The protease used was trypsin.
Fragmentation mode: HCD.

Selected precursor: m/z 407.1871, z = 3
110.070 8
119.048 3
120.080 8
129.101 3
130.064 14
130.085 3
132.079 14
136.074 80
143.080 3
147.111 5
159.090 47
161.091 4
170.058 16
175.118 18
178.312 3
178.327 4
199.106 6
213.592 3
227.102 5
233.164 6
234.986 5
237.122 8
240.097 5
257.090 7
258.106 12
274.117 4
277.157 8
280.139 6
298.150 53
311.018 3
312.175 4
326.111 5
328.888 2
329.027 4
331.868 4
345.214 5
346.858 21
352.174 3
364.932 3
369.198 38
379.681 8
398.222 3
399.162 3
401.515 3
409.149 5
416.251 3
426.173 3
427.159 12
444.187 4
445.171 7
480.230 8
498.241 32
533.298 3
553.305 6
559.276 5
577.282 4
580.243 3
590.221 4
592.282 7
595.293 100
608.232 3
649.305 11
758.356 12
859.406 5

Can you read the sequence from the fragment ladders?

The neutral mass of the precursor (m/z 407.1871, 3+) is 1218.539 Da.

y series, read from the C-terminus, beginning at water plus a proton (19.018):
y1 175.118: +156.100 = R
y2 312.175: +137.057 = H
y3 369.198: +57.023 = G
y4 498.241: +129.043 = E
y5 595.293: +97.052 = P
y6 758.356: +163.063 = Y
y7 859.406: +101.050 = T
Difference between MH+ and the last y ion: 360.14 = a gap that this step does not resolve

Reading, N- to C-terminus: <gap 360.14>TYPEGHR (unresolved stretches are given as masses).

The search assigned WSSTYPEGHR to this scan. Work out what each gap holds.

- WSS: calculated 360.143, observed 360.14
The peptide's calculated mass is 1218.542 Da.

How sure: high
Explained peaks: imm H at 110.070; imm Y at 136.074; imm W at 159.090; y1 at 175.118; PE-28 internal at 199.106; PE internal at 227.102; b2 at 274.117; y5^2 at 298.150; y2 at 312.175; y3-17 at 352.174; y3 at 369.198; y6^2 at 379.681; parent-17^3 at 401.515; b4-18 at 444.187; y4-18 at 480.230; y4 at 498.241; y5-18 at 577.282; y5 at 595.293; y6 at 758.356; y7 at 859.406